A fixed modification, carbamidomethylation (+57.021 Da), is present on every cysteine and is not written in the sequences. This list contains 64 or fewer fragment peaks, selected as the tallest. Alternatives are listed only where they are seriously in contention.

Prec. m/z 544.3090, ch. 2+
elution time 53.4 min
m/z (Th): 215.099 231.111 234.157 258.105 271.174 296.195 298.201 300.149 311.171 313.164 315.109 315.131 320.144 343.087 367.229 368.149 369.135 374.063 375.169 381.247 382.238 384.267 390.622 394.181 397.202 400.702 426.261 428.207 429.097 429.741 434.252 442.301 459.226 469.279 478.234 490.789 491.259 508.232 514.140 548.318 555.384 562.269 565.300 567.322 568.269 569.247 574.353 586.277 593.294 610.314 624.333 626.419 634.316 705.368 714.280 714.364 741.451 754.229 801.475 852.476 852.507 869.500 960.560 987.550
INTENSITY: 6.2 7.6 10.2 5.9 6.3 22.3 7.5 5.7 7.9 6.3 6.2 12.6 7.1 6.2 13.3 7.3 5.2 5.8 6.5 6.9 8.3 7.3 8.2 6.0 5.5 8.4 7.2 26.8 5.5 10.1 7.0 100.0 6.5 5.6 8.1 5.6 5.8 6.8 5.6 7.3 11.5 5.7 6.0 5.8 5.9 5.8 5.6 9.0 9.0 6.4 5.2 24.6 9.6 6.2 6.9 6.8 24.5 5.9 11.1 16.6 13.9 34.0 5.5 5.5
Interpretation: AFQDAIPVVK
Assignment confidence: 99%
Formula: C51H82N12O14; Calculated mass: 1086.6073 Da; Explained intensity: 38%; Bonds covered: 5 of 9; Measured neutral mass: 1086.603 Da
Annotation:
y4 442.301
y8 869.500
y6 626.419
y7 741.451
internal PVV 296.195
y8-NH3 852.476
internal QDA 315.131
y5 555.384
internal AIPV 381.247

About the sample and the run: enzyme=trypsin. Tandem mass spectra were obtained on timsTOF Pro.